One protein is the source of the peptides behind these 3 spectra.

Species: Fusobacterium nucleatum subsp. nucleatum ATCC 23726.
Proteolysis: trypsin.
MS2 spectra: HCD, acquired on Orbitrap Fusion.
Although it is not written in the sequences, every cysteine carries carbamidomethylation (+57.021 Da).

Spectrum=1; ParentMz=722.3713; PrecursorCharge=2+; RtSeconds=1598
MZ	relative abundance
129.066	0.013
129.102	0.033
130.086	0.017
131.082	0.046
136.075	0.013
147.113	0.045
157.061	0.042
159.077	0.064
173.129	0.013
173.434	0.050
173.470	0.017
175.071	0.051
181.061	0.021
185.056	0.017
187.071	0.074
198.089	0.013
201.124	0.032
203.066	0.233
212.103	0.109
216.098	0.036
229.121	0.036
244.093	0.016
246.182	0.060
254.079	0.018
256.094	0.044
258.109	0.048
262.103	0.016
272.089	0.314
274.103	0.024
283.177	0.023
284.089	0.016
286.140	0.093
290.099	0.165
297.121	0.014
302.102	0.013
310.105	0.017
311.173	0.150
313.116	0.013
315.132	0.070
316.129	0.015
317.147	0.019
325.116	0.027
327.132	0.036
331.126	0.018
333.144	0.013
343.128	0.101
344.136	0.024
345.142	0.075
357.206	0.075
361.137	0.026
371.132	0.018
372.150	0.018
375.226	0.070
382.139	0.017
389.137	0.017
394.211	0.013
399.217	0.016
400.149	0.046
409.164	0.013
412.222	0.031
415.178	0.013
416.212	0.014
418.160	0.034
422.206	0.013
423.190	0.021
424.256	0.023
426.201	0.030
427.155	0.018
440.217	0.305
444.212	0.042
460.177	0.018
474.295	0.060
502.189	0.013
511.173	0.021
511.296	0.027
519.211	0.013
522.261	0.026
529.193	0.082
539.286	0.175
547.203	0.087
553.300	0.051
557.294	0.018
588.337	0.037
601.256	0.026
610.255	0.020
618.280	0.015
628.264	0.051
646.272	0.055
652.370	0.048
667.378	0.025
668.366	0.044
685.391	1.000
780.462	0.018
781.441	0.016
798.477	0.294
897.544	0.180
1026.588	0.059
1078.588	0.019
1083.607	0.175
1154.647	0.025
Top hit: SDSAGEVIPNVEVK
How sure: almost certain
Labelled peaks:
147.11 → y1
246.18 → y2
375.23 → y3
474.30 → y4
588.34 → y5
685.39 → y6
798.48 → y7
897.54 → y8
1026.59 → y9
1083.61 → y10
1154.65 → y11
203.07 → b2
290.10 → b3
361.14 → b4
418.16 → b5
547.20 → b6
646.27 → b7
129.10 → y1-H2O
130.09 → y1-NH3
667.38 → y6-H2O
668.37 → y6-NH3
780.46 → y7-H2O
781.44 → y7-NH3
185.06 → b2-H2O
272.09 → b3-H2O
343.13 → b4-H2O
400.15 → b5-H2O
529.19 → b6-H2O
628.26 → b7-H2O
175.07 → a2
262.10 → a3
333.14 → a4
519.21 → a6
618.28 → a7
129.07 → internal AG
131.08 → internal SA-CO
159.08 → internal SA
187.07 → internal GE
198.09 → internal SAG-H2O
201.12 → internal EV-CO
212.10 → internal PN
216.10 → internal SAG
229.12 → internal EV
256.09 → internal DSA-H2O
258.11 → internal AGE
274.10 → internal DSA
286.14 → internal GEV
311.17 → internal PNV
331.13 → internal DSAG
345.14 → internal SAGE
424.26 → internal VIPN
440.22 → internal PNVE
539.29 → internal PNVEV

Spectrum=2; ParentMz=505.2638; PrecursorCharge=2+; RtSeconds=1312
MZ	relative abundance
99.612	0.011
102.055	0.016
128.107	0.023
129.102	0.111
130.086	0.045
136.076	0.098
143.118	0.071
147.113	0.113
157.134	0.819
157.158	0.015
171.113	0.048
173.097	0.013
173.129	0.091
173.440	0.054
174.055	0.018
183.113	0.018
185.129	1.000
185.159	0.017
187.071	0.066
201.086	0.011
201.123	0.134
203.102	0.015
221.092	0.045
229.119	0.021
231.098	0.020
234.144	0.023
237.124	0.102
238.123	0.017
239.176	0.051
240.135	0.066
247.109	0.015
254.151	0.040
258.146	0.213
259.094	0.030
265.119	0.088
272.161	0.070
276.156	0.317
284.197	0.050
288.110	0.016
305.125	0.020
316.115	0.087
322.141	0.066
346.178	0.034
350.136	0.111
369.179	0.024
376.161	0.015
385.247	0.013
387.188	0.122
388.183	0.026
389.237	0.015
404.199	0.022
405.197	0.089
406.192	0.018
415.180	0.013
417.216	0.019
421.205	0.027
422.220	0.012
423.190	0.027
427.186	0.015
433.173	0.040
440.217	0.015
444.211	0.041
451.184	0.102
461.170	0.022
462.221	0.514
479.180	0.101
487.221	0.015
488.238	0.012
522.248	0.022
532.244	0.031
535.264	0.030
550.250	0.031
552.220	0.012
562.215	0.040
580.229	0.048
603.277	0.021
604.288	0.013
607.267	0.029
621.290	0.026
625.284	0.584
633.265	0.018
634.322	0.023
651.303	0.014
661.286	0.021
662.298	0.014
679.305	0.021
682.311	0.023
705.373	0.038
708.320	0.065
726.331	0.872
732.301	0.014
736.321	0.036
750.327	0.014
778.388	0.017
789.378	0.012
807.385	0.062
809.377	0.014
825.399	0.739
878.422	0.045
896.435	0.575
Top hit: IAVTYGEEK
How sure: almost certain
Labelled peaks:
147.11 → y1
276.16 → y2
405.20 → y3
462.22 → y4
625.28 → y5
726.33 → y6
825.40 → y7
896.44 → y8
185.13 → b2
284.20 → b3
385.25 → b4
129.10 → y1-H2O
130.09 → y1-NH3
258.15 → y2-H2O
387.19 → y3-H2O
444.21 → y4-H2O
607.27 → y5-H2O
708.32 → y6-H2O
807.39 → y7-H2O
404.20 → y7-H2O^2
878.42 → y8-H2O
157.13 → a2
143.12 → internal AV-CO
171.11 → internal AV
173.13 → internal VT-CO
183.11 → internal VT-H2O
187.07 → internal GE
201.12 → internal VT
221.09 → internal YG
231.10 → internal EE-CO
237.12 → internal TY-CO
247.11 → internal TY-H2O
254.15 → internal AVT-H2O
259.09 → internal EE
265.12 → internal TY
272.16 → internal AVT
316.12 → internal GEE
322.14 → internal TYG
350.14 → internal YGE
451.18 → internal TYGE
479.18 → internal YGEE
102.06 → Imm-E
136.08 → Imm-Y

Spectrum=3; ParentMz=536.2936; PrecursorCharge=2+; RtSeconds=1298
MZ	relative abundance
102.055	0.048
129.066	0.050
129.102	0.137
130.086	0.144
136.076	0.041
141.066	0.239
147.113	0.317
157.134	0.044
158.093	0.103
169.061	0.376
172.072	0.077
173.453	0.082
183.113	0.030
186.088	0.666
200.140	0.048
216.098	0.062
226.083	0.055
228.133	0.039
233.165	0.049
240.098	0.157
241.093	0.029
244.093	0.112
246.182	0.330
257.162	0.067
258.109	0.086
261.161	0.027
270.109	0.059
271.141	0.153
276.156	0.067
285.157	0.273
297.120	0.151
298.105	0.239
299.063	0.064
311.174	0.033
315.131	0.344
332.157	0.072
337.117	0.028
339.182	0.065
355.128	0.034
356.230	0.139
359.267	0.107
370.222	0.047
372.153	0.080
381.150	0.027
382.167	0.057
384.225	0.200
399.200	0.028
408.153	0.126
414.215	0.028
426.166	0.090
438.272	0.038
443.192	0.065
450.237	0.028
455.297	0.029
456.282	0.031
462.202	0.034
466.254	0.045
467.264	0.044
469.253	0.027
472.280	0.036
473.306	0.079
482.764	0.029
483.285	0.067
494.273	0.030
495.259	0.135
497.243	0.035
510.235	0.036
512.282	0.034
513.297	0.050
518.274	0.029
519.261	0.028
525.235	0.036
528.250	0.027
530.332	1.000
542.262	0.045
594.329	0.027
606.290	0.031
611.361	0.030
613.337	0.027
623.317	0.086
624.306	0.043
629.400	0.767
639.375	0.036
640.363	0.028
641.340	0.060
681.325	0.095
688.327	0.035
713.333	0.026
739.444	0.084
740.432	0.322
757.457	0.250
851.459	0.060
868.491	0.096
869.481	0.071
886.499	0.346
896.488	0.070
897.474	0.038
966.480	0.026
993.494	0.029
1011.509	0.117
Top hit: ANEQVGNIVK
How sure: almost certain
Labelled peaks:
147.11 → y1
246.18 → y2
359.27 → y3
473.31 → y4
530.33 → y5
629.40 → y6
757.46 → y7
886.50 → y8
186.09 → b2
315.13 → b3
443.19 → b4
542.26 → b5
713.33 → b7
129.10 → y1-H2O
130.09 → y1-NH3
455.30 → y4-H2O
456.28 → y4-NH3
513.30 → y5-NH3
740.43 → y7-NH3
868.49 → y8-H2O
869.48 → y8-NH3
169.06 → b2-NH3
297.12 → b3-H2O
298.11 → b3-NH3
426.17 → b4-NH3
525.24 → b5-NH3
158.09 → a2
172.07 → internal GN
200.14 → internal QV-CO
216.10 → internal NE-CO
226.08 → internal NE-H2O
228.13 → internal QV
240.10 → internal EQ-H2O
244.09 → internal NE
258.11 → internal EQ
271.14 → internal VGN
285.16 → internal QVG
372.15 → internal NEQ
384.23 → internal VGNI
399.20 → internal QVGN
102.06 → Imm-E

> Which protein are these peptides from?
AMP-binding enzyme (HMPREF0397_1293, D5RDK8).

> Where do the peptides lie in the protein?
IAVTYGEEK (12-20), ANEQVGNIVK (106-115), SDSAGEVIPNVEVK (337-350).

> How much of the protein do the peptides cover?
33 of 436 residues covered (8%).